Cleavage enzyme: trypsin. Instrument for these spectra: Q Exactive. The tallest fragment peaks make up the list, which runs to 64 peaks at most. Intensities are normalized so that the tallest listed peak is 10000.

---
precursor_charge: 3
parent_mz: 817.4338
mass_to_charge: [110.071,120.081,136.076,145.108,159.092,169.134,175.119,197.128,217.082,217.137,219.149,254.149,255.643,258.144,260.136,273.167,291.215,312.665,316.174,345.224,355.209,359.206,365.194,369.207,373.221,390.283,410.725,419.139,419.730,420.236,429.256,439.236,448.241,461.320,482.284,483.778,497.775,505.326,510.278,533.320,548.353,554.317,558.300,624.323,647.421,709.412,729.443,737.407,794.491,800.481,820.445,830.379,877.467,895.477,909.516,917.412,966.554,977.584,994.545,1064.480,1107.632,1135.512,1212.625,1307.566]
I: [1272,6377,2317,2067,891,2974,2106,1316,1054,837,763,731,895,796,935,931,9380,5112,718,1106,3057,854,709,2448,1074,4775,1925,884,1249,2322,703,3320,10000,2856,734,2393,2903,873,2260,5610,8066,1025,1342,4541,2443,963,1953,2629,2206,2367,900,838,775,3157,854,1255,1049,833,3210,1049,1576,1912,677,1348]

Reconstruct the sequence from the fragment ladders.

The neutral mass of the precursor (m/z 817.4338, 3+) is 2449.280 Da.

Series: y; read from: C-terminus; start: water plus a proton (19.018):
y1 291.215: +272.197 = K(+144.10)
y2 390.283: +99.068 = V
y3 461.320: +71.037 = A
y4 548.353: +87.033 = S
y5 647.421: +99.068 = V
y6 794.491: +147.070 = F
y7 909.516: +115.025 = D
y 1212.625: +303.109 = residues not identified by this step
From: last y ion; to: whole peptide (MH+); difference: 1237.66 = residues not identified by this step

b ladder as read from the N-terminus, with a proton (1.007) as the base:
b1 260.136: +259.129 = a mass that would fit D, after taking off the terminal +144.10
b2 373.221: +113.085 = L/I
b3 510.278: +137.057 = H
b4 624.323: +114.045 = N
b5 737.407: +113.084 = L/I
b7 895.477: +158.070 = maybe A + S, or G + T; order not shown
b8 994.545: +99.068 = V
b9 1107.632: +113.087 = L/I

From b 1107.632, y 1212.625 and the neutral mass: 131.04 = M

The steps fix [259.129]LHNL[158.070]VLM[303.109]DFVSAVK(itraq4), where a mass stands for residues that they leave open. Each L may be isoleucine.

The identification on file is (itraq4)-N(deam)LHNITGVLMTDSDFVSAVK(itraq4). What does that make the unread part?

The gap of 259.129 is (itraq4)-N(deam), calculated 259.129.
The gap of 158.070 is TG, calculated 158.069.
The gap of 303.109 is TDS, calculated 303.107.
Total: 2449.277 Da calculated, 2449.280 Da from the precursor.

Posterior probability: 0.99
Ions assigned: 110.071 = immonium H; 120.081 = immonium F; 145.108 = tag ion; 217.082 = internal TD; 255.643 = b3^2+; 258.144 = internal TGV; 260.136 = b1; 291.215 = y1; 312.665 = b4^2+; 345.224 = a2; 355.209 = b2-H2O; 365.194 = internal LHN; 369.207 = b5^2+; 373.221 = b2; 390.283 = y2; 410.725 = b6-H2O^2+; 419.139 = internal TDSD; 419.730 = b6^2+; 439.236 = b7-H2O^2+; 448.241 = b7^2+; 461.320 = y3; 482.284 = a3; 497.775 = b8^2+; 510.278 = b3; 548.353 = y4; 554.317 = b9^2+; 624.323 = b4; 647.421 = y5; 709.412 = a5; 737.407 = b5; 794.491 = y6; 820.445 = b6-H2O; 877.467 = b7-H2O; 895.477 = b7; 909.516 = y7; 966.554 = a8; 994.545 = b8; 1107.632 = b9; 1212.625 = y10